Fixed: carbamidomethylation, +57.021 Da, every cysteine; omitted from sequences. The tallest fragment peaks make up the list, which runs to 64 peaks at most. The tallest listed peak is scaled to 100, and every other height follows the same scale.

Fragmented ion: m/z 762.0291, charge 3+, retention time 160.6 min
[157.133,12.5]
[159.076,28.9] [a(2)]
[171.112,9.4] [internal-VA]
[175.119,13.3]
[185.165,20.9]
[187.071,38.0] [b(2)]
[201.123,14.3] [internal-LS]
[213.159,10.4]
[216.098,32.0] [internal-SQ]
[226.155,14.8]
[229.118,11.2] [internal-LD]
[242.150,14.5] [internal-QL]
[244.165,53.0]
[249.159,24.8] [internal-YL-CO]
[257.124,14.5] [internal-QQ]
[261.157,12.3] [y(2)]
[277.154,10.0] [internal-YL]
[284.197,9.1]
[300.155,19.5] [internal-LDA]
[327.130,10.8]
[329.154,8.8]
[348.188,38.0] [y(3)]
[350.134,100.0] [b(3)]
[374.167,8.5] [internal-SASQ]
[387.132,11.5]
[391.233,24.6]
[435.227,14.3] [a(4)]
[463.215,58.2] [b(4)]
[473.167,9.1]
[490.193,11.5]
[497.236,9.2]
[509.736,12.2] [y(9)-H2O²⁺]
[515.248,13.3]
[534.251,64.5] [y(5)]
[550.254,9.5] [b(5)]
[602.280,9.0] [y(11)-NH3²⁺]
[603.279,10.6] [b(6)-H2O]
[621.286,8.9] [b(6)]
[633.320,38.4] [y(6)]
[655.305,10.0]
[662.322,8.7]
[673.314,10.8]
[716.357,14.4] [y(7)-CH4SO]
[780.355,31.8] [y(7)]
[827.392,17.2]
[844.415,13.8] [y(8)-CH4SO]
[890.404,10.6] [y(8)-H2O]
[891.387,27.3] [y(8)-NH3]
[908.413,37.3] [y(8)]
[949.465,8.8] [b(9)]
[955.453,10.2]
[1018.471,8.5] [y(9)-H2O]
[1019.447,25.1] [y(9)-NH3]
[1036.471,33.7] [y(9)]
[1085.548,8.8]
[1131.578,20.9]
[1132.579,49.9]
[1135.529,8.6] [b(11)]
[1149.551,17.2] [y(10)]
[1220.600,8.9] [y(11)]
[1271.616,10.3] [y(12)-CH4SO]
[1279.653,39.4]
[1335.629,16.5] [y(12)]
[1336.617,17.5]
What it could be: {"GEYLSASQLDALQQM[Oxidation]VADSNK": "99%"}
Formula: C95H154N26O37S; Theoretical neutral mass: 2283.0689 Da; Error: -1.5 ppm; Matched intensity: 67%; Backbone bonds with an ion: 15 of 20; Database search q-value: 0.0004; Residues whose order the peaks leave open: G1-E2, S7-L9, A17-D18, N20-K21

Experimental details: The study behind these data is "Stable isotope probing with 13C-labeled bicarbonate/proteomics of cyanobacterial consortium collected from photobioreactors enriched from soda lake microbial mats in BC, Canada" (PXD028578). The sample was prepared from Phormidium sp. OSCR. Cell pellets lysed in SDT buffer with bead beating and heating; FASP tryptic digestion; nanoLC on 50 cm PepMap C18 column, 260 min gradient, Q Exactive Plus Orbitrap; 13C/12C of peptides by Calis-p. Conditions of this sample: material: cell pellet; treatment: 13C-bicarbonate (2% 13C); setting: stirred photobioreactor, 16:8 h light:dark. Protease for the digest: trypsin. Which fragmentation method? HCD.